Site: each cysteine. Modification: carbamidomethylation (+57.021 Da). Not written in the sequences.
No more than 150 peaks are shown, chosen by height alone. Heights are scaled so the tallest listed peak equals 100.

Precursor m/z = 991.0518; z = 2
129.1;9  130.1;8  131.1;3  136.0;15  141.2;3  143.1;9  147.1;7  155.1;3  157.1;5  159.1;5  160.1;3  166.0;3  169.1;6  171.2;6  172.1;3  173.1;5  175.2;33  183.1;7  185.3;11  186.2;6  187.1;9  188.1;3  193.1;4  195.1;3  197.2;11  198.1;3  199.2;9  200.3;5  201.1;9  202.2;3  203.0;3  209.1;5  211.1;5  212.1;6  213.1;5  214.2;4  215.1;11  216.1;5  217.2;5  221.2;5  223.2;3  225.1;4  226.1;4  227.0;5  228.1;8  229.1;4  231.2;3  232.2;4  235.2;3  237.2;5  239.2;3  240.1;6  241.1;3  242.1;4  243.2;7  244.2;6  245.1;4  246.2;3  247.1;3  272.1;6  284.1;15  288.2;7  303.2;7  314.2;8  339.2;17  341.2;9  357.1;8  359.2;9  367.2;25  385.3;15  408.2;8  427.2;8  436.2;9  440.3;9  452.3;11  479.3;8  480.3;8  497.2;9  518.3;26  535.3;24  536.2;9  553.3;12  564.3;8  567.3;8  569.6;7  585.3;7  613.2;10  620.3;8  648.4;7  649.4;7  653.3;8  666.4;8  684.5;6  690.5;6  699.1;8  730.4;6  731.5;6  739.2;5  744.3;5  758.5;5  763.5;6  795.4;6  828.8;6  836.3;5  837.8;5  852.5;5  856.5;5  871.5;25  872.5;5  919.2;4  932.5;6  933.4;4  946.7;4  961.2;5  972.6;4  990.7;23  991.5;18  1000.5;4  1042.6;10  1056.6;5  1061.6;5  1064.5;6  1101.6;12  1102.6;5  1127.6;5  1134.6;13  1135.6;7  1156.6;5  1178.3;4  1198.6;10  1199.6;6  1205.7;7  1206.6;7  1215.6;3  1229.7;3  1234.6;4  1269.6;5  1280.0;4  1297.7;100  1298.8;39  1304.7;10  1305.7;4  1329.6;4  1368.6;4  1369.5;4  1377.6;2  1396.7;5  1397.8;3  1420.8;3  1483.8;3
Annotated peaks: 175.2 = y_1, 303.2 = y_2, 871.5 = y_8, 1000.5 = y_9, 1101.6 = y_10, 1297.7 = y_12, 1396.7 = y_13, 699.1 = y_13^2, 1483.8 = y_14, 171.2 = b_2, 284.1 = b_3, 385.3 = b_4, 585.3 = b_6, 684.5 = b_7, 157.1 = y_1-18, 367.2 = b_4-18, 567.3 = b_6-18, 666.4 = b_7-18, 763.5 = b_8-18, 143.1 = a_2, 872.5 = y_8 M+1, 1102.6 = y_10 M+1, 1298.8 = y_12 M+1, 1397.8 = y_13 M+1
Candidate sequences: {"GILTISVPVTEPEAAAEKR": 0.99}
Formula: C87H149N23O29
Theoretical neutral mass: 1980.0892 Da
Cleavages seen: 11 of 18
Protein match: Heat shock protein hspX (hspX, I7FFV0)
Taxon: Mycolicibacterium smegmatis

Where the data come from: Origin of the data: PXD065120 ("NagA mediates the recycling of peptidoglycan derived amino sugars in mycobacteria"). The analysed material came from Mycolicibacterium smegmatis. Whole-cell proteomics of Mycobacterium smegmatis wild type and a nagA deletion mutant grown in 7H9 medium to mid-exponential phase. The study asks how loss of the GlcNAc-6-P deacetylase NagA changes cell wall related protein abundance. Sample details: material: whole cells; medium: Middlebrook 7H9; time: mid-exponential phase (OD600 0.8); genotype: nagA deletion mutant. Proteins were digested with trypsin. Run on Orbitrap Fusion. Fragment m/z values are accurate only to about 0.5.